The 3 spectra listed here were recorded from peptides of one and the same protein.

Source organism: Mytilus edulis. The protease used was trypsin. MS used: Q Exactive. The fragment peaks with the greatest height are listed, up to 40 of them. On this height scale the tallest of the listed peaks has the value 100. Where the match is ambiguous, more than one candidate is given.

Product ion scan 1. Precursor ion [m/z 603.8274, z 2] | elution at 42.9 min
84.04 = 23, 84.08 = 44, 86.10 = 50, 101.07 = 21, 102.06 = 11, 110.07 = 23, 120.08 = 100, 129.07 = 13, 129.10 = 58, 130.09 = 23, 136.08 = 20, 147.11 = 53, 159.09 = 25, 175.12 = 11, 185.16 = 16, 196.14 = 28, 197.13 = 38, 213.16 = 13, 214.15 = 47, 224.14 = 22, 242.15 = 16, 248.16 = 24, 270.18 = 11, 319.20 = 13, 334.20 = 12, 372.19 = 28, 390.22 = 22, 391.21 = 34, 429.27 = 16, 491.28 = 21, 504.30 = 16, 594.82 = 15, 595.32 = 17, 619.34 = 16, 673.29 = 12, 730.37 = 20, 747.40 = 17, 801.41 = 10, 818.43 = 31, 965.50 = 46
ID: QLFAQQTAATK - 99%
Fragment annotation: 84.04: immonium Q-NH3, 84.08: immonium K-NH3, 86.10: immonium L/I, 101.07: a1, 120.08: immonium F, 129.10: y1-H2O, 130.09: y1-NH3, 147.11: y1, 214.15: a2, 224.14: b2-H2O, 242.15: b2, 248.16: y2, 319.20: y3, 372.19: b3-NH3, 491.28: y5, 594.82: prec-H2O^2, 595.32: prec-NH3^2, 619.34: y6, 730.37: y7-NH3, 747.40: y7, 801.41: y8-NH3, 818.43: y8, 965.50: y9

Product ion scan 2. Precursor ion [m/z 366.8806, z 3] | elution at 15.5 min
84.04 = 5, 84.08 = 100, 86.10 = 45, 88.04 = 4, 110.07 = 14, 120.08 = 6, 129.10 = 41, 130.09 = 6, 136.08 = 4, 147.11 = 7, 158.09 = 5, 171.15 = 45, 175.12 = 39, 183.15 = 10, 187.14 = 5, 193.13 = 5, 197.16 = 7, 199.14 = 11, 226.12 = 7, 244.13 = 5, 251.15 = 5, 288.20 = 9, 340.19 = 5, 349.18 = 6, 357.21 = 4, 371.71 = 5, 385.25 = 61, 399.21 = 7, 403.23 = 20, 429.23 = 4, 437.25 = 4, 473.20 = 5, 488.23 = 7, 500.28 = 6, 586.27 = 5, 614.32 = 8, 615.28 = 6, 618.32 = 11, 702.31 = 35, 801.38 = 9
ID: KIDKNDPLR - 99%
Fragment annotation: 84.08: immonium K-NH3, 86.10: immonium L/I, 88.04: immonium D, 158.09: y1-NH3, 175.12: y1, 193.13: y3^2, 288.20: y2, 340.19: b3-NH3, 349.18: b6-NH3^2, 371.71: y6^2, 385.25: y3, 429.23: y7^2, 473.20: internal-DKND, 500.28: y4, 614.32: y5

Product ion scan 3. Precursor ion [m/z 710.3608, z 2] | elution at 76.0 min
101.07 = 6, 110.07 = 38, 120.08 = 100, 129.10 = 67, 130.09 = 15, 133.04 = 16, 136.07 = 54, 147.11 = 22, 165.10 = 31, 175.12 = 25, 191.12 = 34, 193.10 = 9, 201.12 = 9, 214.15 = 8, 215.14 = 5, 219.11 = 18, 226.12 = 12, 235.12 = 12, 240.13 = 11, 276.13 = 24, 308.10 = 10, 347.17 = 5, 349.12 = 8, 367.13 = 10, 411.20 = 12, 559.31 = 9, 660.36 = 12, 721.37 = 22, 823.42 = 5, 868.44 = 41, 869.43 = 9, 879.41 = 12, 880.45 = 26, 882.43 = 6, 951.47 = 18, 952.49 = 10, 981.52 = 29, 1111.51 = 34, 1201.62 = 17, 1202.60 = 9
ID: AFGYIFSTEEKK - 99%
Fragment annotation: 120.08: immonium F, 129.10: y1-H2O, 130.09: y1-NH3, 136.07: immonium Y, 147.11: y1, 191.12: a2, 219.11: b2, 276.13: b3, 721.37: y6, 868.44: y7, 981.52: y8, 1201.62: y10

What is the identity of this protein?
DAB2 (MEDL_3082, A0A8S3PY17).

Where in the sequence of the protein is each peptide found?
KIDKNDPLR (48-56), AFGYIFSTEEKK (144-155), QLFAQQTAATK (540-550).

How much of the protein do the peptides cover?
A total of 32 of 864 residues (4%).